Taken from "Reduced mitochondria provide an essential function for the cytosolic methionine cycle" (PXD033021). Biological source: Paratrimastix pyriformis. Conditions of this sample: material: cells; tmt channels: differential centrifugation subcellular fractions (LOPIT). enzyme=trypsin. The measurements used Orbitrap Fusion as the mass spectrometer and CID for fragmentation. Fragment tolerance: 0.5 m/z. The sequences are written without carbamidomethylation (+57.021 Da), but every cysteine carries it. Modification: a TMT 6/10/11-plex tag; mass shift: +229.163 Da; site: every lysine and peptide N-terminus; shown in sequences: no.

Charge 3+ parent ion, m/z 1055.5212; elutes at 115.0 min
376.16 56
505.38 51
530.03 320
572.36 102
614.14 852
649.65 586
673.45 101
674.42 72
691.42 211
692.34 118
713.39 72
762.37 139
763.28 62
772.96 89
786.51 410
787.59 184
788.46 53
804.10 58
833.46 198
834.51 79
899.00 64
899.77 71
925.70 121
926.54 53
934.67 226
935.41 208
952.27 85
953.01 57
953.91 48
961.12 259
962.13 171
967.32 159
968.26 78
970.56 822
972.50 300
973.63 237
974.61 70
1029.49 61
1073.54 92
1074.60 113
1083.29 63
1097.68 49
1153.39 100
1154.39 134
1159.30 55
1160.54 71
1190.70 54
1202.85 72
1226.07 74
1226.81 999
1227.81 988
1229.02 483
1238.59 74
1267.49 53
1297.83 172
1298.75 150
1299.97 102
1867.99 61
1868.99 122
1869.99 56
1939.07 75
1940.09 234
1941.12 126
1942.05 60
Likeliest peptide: DNLTLWTSDM(+15.99)TTDGAAPAPQAAGEEK
Estimated probability: 0.99
Formula: C129[13C]8H216N32[15N]2O49S | Bonds covered: 16 of 25 | Species: Paratrimastix pyriformis | Observed mass: 3163.542 Da | Residues the ladder does not order: D1-L3, D9-D13, P17-A18, P19-Q20, G23-E24
Annotation: 376.16 -> y1, 505.38 -> y2, 530.03 -> y8^2, 572.36 -> b3, 614.14 -> y10^2, 649.65 -> y11^2, 673.45 -> b4, 691.42 -> y4, 692.34 -> y4 isotope, 713.39 -> y13^2, 762.37 -> y5, 763.28 -> y5 isotope, 786.51 -> b5, 787.59 -> b5 isotope, 833.46 -> y6, 834.51 -> y6 isotope, 899.00 -> b14^2, 925.70 -> b15-H2O^2, 934.67 -> b15^2, 961.12 -> b16-H2O^2, 972.50 -> b6, 973.63 -> b6 isotope, 1073.54 -> b7, 1160.54 -> b8, 1226.81 -> y10, 1297.83 -> y11, 1298.75 -> y11 isotope, 1867.99 -> b15, 1939.07 -> b16